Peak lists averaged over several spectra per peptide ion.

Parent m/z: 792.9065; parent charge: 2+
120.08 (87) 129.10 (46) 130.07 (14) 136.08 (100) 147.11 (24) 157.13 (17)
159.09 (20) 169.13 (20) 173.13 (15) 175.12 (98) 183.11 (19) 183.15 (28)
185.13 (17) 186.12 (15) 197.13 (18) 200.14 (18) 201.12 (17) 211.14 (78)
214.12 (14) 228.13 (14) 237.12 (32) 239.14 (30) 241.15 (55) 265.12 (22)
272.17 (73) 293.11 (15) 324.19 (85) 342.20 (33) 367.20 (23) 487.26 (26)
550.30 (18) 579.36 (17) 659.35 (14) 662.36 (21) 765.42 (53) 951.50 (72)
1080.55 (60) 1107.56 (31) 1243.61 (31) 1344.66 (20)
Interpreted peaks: 175.12 y1, 579.36 y4, 765.42 y6, 951.50 y7, 1080.55 y8, 1243.61 y9, 1344.66 y10, 241.15 b2, 342.20 b3, 324.19 b3-H2O, 487.26 b4-H2O, 173.13 VT-CO internal, 183.11 VT-H2O internal, 201.12 VT internal, 237.12 TY-CO internal, 265.12 TY internal, 293.11 YE internal, 136.08 imm. Y, 159.09 imm. W
Shortlist:
  [+27.9949]-IVTYEWGEYLKR (99%)
Modified residues: formylation on the N-terminus; Chemical formula: C75H109N17O21; Intensity explained: 56%; Protein match: Dipeptide-binding protein (dppA, P23847); Species: Escherichia coli

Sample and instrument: The origin of the sample is Escherichia coli. Ions fragmented via HCD.